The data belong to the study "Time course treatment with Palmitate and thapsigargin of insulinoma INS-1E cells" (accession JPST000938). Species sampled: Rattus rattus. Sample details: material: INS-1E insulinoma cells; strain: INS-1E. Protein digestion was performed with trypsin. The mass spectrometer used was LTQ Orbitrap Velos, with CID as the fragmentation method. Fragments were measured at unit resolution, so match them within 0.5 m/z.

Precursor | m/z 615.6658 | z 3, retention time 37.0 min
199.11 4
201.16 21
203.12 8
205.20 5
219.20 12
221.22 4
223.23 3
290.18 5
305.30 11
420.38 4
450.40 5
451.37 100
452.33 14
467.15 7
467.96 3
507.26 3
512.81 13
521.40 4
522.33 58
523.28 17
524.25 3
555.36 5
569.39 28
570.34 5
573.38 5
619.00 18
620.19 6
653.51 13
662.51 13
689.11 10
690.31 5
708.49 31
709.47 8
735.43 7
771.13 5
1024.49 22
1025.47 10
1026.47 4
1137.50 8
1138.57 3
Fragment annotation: {"305.30": "y3^2", "420.38": "b1", "451.37": "y1", "452.33": "y1 13C", "507.26": "b2", "512.81": "b6^2", "522.33": "y2", "523.28": "y2 13C", "569.39": "b7^2", "619.00": "b8^2", "653.51": "b9-H2O^2", "662.51": "b9^2", "689.11": "b10-H2O^2", "708.49": "y4", "709.47": "y4 13C", "735.43": "b4", "1024.49": "b6", "1025.47": "b6 13C", "1137.50": "b7", "1138.57": "b7 13C"}
Candidate sequences:
1. (itraq8)-N(deam)SLDC(cam)EIVSAK(itraq8): high
Modifications: an iTRAQ 8-plex tag on the N-terminus, deamidation on N1, carbamidomethylation on C5 and an iTRAQ 8-plex tag on K11
Calculated monoisotopic mass: 1843.9811 Da
Error: -3.0 ppm
Matched intensity: 77%
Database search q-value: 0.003
Source protein: Adenylyl cyclase-associated protein 1 (Cap1, Q08163)
Location: 422-432
Precursor neutral mass: 1843.976 Da